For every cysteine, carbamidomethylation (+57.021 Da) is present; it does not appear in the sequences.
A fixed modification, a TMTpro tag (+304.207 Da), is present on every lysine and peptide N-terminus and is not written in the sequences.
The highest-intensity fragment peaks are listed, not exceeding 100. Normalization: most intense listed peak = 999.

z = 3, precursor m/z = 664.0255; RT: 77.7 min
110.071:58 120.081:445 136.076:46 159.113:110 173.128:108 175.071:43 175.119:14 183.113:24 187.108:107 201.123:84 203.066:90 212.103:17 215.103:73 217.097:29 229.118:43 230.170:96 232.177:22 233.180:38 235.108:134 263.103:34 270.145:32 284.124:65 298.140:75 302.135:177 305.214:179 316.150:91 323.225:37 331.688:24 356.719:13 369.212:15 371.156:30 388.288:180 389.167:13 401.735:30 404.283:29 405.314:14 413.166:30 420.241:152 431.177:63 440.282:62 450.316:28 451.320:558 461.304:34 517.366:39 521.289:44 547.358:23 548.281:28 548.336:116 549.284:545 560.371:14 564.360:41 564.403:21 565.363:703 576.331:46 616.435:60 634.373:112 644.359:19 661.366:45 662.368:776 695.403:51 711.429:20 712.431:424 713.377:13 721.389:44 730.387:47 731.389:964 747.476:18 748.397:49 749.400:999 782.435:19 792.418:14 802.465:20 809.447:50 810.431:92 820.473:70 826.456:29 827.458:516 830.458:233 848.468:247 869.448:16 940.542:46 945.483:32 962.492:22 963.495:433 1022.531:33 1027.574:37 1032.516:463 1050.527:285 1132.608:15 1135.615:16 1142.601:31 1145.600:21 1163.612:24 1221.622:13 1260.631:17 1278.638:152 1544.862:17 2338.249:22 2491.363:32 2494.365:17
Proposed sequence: DEISVDSLDFNK (confidence 99%)
Formula: C75[13C]14H142N16[15N]4O30; Theoretical neutral mass: 1989.0552 Da; Precursor error: -0.3 ppm; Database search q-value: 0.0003; Observed mass: 1989.055 Da; Order not fixed by the main ion series: none
Ions assigned:
immonium F: 120.081
int. SV-CO: 159.113
int. IS-CO: 173.128
int. DS-CO: 175.071
int. IS-H2O: 183.113
int. SV: 187.108
int. IS: 201.123
int. DS: 203.066
int. VD: 215.103
int. LD: 229.118
int. DF-CO: 235.108
int. DF: 263.103
int. SVD-H2O: 284.124
int. DSL-H2O: 298.140
int. SVD: 302.135
whole tag: 305.214
int. DSL: 316.150
y3 2+: 356.719
int. SVDS: 389.167
b1: 420.241
int. DSLD: 431.177
y1: 451.320
a2: 521.289
y2-NH3: 548.336
b2: 549.284
y2: 565.363
a3: 634.373
b3-H2O: 644.359
b3: 662.368
y3-NH3: 695.403
y3: 712.431
y10 2+: 721.389
b4-H2O: 731.389
b4: 749.400
y4-H2O: 809.447
y4-NH3: 810.431
a5: 820.473
y4: 827.458
b5-H2O: 830.458
b5: 848.468
y5: 940.542
b6-H2O: 945.483
b6: 963.495
a7: 1022.531
y6: 1027.574
b7-H2O: 1032.516
b7: 1050.527
a8: 1135.615
y7: 1142.601
b8-H2O: 1145.600
b8: 1163.612
b9-H2O: 1260.631
b9: 1278.638

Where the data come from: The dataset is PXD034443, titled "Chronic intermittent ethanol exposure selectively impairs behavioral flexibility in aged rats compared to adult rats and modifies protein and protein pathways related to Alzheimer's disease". The sample analysed here came from Rattus norvegicus. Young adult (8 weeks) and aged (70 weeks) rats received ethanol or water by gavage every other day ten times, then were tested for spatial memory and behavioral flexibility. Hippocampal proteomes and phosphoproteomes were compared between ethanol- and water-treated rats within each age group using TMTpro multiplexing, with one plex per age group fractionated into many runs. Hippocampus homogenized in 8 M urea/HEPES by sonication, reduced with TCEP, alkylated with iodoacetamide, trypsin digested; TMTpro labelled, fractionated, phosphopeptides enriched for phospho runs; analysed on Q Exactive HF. Sample details: material: hippocampus; time: young adult (8 weeks old at start); tmt mix: ethanol gavage and water gavage rats; fraction: 18. Digestion of the proteins employed trypsin. Recorded on Q Exactive HF.